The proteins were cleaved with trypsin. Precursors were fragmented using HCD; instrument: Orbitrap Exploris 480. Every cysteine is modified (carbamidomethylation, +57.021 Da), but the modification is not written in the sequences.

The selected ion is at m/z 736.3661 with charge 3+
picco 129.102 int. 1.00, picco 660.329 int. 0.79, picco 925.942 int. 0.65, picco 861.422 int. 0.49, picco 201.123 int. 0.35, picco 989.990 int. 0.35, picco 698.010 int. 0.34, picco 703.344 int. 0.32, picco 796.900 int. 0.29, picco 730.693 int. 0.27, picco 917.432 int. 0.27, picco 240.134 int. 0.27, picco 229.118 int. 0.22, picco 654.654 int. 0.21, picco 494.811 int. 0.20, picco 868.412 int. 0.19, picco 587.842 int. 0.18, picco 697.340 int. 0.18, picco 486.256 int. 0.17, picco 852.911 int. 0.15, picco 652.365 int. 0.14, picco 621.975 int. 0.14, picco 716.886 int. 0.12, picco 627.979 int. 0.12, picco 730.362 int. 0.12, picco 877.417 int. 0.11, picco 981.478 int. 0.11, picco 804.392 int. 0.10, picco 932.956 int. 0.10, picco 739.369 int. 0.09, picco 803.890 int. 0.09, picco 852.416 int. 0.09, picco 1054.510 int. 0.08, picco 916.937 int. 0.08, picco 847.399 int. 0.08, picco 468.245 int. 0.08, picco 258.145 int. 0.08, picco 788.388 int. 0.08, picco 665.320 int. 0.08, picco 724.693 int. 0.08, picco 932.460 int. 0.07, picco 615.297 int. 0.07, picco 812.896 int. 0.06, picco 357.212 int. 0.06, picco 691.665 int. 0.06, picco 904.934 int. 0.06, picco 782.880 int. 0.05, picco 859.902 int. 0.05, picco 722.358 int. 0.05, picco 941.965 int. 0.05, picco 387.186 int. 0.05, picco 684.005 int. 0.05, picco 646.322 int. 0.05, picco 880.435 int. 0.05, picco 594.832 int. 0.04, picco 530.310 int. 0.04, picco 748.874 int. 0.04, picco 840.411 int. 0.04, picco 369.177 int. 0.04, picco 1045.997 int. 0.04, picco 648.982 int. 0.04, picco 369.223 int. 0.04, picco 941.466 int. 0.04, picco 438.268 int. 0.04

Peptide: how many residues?
It contains 18 residues.

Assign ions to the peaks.
y3	369.223
y7²⁺	438.268
y8²⁺	494.811
y10²⁺	587.842
y11²⁺	652.365
y12²⁺	716.886
y13²⁺	796.900
y14²⁺	861.422
y15²⁺	925.942
y16²⁺	989.990
y16³⁺	660.329
y17²⁺	1054.510
y17³⁺	703.344
b2	229.118
b3	357.212
b4	486.256
b5	615.297
y13-NH3²⁺	788.388
y14-H2O²⁺	852.416
y14-NH3²⁺	852.911
y15-H2O²⁺	916.937
y15-NH3²⁺	917.432
y16-NH3²⁺	981.478
y17-NH3²⁺	1045.997
b4-H2O	468.245
a2	201.123
parent-H2O³⁺	730.362
parent-NH3³⁺	730.693
internal EK-H2O	240.134
internal EK	258.145
internal EKE-H2O	369.177
internal EKE	387.186

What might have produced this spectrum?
{"VEKEECEEGEIPRPRPRP": "99%"}